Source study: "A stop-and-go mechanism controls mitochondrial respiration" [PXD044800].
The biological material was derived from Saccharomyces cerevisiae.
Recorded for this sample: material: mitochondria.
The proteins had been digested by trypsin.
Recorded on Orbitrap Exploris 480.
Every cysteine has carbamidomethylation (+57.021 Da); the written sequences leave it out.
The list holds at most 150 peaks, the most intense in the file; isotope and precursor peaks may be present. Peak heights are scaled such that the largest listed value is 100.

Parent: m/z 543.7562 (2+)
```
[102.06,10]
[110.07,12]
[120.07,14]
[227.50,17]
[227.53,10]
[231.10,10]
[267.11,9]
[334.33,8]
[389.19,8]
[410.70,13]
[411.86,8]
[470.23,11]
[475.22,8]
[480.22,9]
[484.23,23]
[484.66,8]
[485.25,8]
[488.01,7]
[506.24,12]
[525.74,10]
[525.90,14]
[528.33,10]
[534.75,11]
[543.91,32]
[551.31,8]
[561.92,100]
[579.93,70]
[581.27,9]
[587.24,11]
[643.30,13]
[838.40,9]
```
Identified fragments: 120.07: y(1) +T | 506.24: y(4) +EKE | 643.30: y(5) +H | 480.22: y(8)²⁺ +STQ | 581.27: b(5) | 838.40: b(7) +EK | 484.23: b(8)²⁺ +E | 102.06: y(1)-H2O | 231.10: y(2)-H2O | 410.70: b(7)-H2O²⁺ | 475.22: b(8)-H2O²⁺ | 534.75: prec-H2O²⁺ | 110.07: Imm-H
Suggested sequence: (+27.99)-VSTQHEKET
Chance of being right: 85%
Also possible: none
Matched intensity: 30%; Bonds covered: 5 of 8; Source protein: Plasma membrane ATPase 1 (PMA1, P05030); Observed mass: 1085.498 Da